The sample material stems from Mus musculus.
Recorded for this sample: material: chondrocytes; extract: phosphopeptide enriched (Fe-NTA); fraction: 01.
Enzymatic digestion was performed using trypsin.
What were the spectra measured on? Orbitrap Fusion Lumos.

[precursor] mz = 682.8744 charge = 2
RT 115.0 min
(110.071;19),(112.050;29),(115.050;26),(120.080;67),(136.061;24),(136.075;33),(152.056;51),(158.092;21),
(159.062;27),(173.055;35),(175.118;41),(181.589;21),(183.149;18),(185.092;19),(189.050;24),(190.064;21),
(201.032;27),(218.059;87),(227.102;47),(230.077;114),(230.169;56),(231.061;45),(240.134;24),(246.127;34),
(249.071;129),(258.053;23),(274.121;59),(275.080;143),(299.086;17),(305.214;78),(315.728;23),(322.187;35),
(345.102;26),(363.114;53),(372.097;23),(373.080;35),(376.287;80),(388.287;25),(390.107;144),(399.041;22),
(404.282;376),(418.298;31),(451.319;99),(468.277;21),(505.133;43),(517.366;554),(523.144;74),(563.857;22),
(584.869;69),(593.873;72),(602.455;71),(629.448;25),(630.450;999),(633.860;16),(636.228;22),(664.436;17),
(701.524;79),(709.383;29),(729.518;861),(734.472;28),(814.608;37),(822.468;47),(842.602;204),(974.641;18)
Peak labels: y2 +DD = 249.07, y4 +GG = 363.11, y5 +C[+57.0215] = 523.14, y6 +L = 636.23, b1 +[+304.2071]-V = 404.28, b2 +L = 517.37, b3 +L = 630.45, b4 +V = 729.52, b5 +L = 842.60, y2-H2O = 231.06, y4-H2O = 345.10, y5-H2O = 505.13, a1 = 376.29, a3 = 602.46, a4 = 701.52, a5 = 814.61, internal-GG = 115.05, internal-GD = 173.06, internal-C[+57.0215]G-CO = 190.06, internal-C[+57.0215]G = 218.06, internal-GGD = 230.08, internal-LC[+57.0215]-CO = 246.13, internal-LC[+57.0215] = 274.12, internal-C[+57.0215]GG = 275.08, internal-C[+57.0215]GGD = 390.11, whole tag = 305.21
Matches:
#1 [+304.2071]-VLLVLC[+57.0215]GGDD - confident
Molecular formula: C53[13C]7H102N12[15N]2O19S | Calculated monoisotopic mass: 1363.7342 Da | Explained intensity: 78% | Bonds covered: 7 of 9